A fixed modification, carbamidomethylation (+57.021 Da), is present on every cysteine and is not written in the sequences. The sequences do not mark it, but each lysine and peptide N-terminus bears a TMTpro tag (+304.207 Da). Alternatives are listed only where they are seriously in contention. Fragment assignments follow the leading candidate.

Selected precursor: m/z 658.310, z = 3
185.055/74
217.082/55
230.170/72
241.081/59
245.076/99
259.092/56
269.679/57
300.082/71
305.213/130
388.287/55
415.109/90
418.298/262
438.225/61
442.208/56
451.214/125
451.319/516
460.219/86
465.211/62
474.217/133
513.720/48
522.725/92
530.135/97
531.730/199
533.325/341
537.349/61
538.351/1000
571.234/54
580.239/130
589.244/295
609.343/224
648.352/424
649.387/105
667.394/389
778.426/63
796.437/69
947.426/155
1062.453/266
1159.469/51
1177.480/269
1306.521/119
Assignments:
451.319	y1 +K
538.351	y2 +S
269.679	y2(2+)
667.394	y3 +E
796.437	y4 +E
418.298	b1 +L
533.325	b2 +D
648.352	b3 +D
947.426	b6 +DS[-18.0106]D
1062.453	b7 +D
1177.480	b8 +D
1306.521	b9 +E
649.387	y3-18
778.426	y4-18
1159.469	b8-18
185.055	int. DS[-18.0106]
217.082	int. ES
241.081	int. EE-18
245.076	int. DE
259.092	int. EE
300.082	int. DDS[-18.0106]
415.109	int. DDDS[-18.0106]
305.213	cleaved tag
Best candidate: LDDDS[-18.0106]DDDEESK (0.75); or LDDDSD[-18.0106]DDEESK (0.05); or LDDD[-18.0106]SDDDEESK (0.05)
The doubt is over which residue is modified.
From protein: Splicing factor, suppressor of white-apricot homolog (SFSWAP, Q12872)
Protein positions: 600-611

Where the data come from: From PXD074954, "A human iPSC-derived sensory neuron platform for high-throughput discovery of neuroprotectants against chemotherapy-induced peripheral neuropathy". Species: Homo sapiens. Sample details: run type: fraction series; extract: Fe-NTA phosphopeptide enrichment; fraction: 17. Digested with trypsin. Which instrument and fragmentation? Orbitrap Ascend and HCD.